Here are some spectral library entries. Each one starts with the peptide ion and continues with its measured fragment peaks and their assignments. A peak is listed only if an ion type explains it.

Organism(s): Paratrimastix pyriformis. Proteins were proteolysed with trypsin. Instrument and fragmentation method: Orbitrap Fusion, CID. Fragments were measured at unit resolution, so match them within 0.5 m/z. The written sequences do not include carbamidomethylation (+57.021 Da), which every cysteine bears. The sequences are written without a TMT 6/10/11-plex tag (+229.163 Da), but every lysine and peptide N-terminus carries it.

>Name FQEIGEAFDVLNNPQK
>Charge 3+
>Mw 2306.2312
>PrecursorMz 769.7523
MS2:
1. 301.35 129 = y3^2
2. 376.30 140 = y1
3. 377.26 34 = b1
4. 502.93 148 = b7^2
5. 504.27 78 = y2
6. 505.29 33 = b2
7. 576.55 119 = b8^2
8. 583.38 35 = y3-18
9. 601.33 999 = y3
10. 602.36 221 = y3 iso1
11. 634.07 224 = b9^2
12. 683.58 477 = b10^2
13. 715.36 168 = y4
14. 716.44 70 = y4 iso1
15. 730.99 30 = b11-18^2
16. 740.16 255 = b11^2
17. 747.38 99 = b4
18. 748.40 25 = b4 iso1
19. 752.29 47 = y11^2
20. 829.44 196 = y5
21. 830.62 95 = y5 iso1
22. 854.32 944 = b13^2
23. 925.41 32 = y6-17
24. 933.54 93 = b6
25. 934.45 55 = b6 iso1
26. 942.54 66 = y6
27. 1004.51 64 = b7
28. 1151.61 56 = b8
29. 1266.71 81 = b9
30. 1267.75 64 = b9 iso1
31. 1365.81 69 = b10
32. 1366.85 61 = b10 iso1
33. 1478.88 28 = b11
34. 1706.91 24 = b13
35. 1707.98 26 = b13 iso1
Confidence in the match: very high

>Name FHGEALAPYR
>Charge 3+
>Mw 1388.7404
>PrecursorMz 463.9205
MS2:
1. 218.21 21 = y3^2
2. 257.89 105 = b2^2
3. 286.25 81 = b3^2
4. 350.73 397 = b4^2
5. 386.31 999 = b5^2
6. 433.76 25 = b6-18^2
7. 435.21 397 = y3
8. 436.20 60 = y3 iso1
9. 442.75 342 = b6^2
10. 457.91 99 = parent-18^3
11. 478.31 148 = b7^2
12. 506.18 389 = y4
13. 507.12 81 = y4 iso1
14. 514.24 124 = b2
15. 515.28 19 = b2 iso1
16. 571.43 116 = b3
17. 619.33 194 = y5
18. 620.28 39 = y5 iso1
19. 690.39 195 = y6
20. 700.37 34 = b4
21. 771.35 54 = b5
22. 772.41 11 = b5 iso1
23. 876.35 22 = y8
Confidence in the match: very high

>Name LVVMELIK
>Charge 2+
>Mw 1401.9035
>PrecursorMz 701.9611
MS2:
1. 315.34 222 = a1
2. 343.32 542 = b1
3. 376.32 725 = y1
4. 414.32 107 = a2
5. 442.35 845 = b2
6. 443.37 25 = b2 iso1
7. 489.32 539 = y2
8. 490.35 28 = y2 iso1
9. 513.47 86 = a3
10. 541.44 722 = b3
11. 602.48 592 = y3
12. 672.34 350 = b4
13. 692.89 220 = parent-18^2
14. 713.44 54 = y4-18
15. 731.44 396 = y4
16. 732.41 25 = y4 iso1
17. 801.46 602 = b5
18. 802.54 40 = b5 iso1
19. 844.64 26 = y5-18
20. 862.51 928 = y5
21. 914.57 560 = b6
22. 961.67 999 = y6
23. 1027.65 430 = b7
24. 1028.72 27 = b7 iso1
25. 1060.70 617 = y7
26. 1061.53 114 = y7 iso1
Confidence in the match: very high

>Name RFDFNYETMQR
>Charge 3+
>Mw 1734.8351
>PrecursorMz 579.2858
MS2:
1. 175.22 54 = y1
2. 193.65 38 = b1^2
3. 286.23 24 = y2-17
4. 303.24 23 = y2
5. 324.71 999 = b3^2
6. 434.21 59 = y3
7. 455.39 200 = b5^2
8. 516.35 40 = b2-17
9. 535.22 402 = y4
10. 536.71 172 = b6^2
11. 573.54 426 = parent-18^3
12. 601.37 343 = b7^2
13. 631.26 145 = b3-17
14. 632.32 34 = b3-17 iso1
15. 642.82 87 = b8-18^2
16. 648.37 35 = b3
17. 651.78 249 = b8^2
18. 664.27 202 = y5
19. 717.23 197 = b9^2
20. 767.46 81 = a4
21. 781.49 304 = b10^2
22. 827.45 134 = y6
23. 909.58 42 = b5
24. 941.46 48 = y7
25. 1088.53 414 = y8
Confidence in the match: very high